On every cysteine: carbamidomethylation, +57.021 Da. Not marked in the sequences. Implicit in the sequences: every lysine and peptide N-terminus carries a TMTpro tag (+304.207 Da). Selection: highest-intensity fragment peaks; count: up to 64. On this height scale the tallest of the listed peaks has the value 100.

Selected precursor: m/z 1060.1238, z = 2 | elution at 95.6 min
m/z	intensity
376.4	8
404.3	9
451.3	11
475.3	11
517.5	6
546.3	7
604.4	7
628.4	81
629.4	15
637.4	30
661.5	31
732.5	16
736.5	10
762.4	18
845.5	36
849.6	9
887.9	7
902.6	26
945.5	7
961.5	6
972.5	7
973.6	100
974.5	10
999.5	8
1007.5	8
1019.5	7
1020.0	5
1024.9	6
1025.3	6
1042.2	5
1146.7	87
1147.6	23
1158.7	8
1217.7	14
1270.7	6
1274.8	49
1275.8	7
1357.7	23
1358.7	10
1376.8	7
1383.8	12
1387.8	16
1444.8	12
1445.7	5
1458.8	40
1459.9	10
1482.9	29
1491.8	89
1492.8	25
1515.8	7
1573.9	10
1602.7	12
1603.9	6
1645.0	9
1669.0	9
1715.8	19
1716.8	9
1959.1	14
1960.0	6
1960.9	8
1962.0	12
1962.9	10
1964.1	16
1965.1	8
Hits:
1. AVADALGAPAELVWK: 99%
PTMs: only the fixed ones; Calculated mass: 2118.2334 Da; Share of listed intensity explained: 55%; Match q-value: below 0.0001; Protein: NH(3)-dependent NAD(+) synthetase (nadE, A0A291QJS4)
Ion assignments: 376.4 -> b_1 | 451.3 -> y_1 | 475.3 -> b_2 | 546.3 -> b_3 | 637.4 -> y_2 | 661.5 -> b_4 | 732.5 -> b_5 | 736.5 -> y_3 | 845.5 -> b_6 | 849.6 -> y_4 | 902.6 -> b_7 | 961.5 -> y_5-17 | 973.6 -> b_8 | 974.5 -> b_8 M+1 | 1146.7 -> y_7 | 1147.6 -> y_7 M+1 | 1217.7 -> y_8 | 1270.7 -> b_11 | 1274.8 -> y_9 | 1275.8 -> y_9 M+1 | 1383.8 -> b_12 | 1387.8 -> y_10 | 1458.8 -> y_11 | 1459.9 -> y_11 M+1 | 1482.9 -> b_13 | 1573.9 -> y_12 | 1645.0 -> y_13 | 1669.0 -> b_14

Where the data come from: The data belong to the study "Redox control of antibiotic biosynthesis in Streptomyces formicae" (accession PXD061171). The sample was taken from Streptomyces formicae. The sample: material: whole-cell biomass; medium: SFM agar; time: 5 days growth. Protease: trypsin. Note that the data were acquired on Orbitrap Eclipse with CID fragmentation. MS2 resolution: low (0.5 m/z tolerance).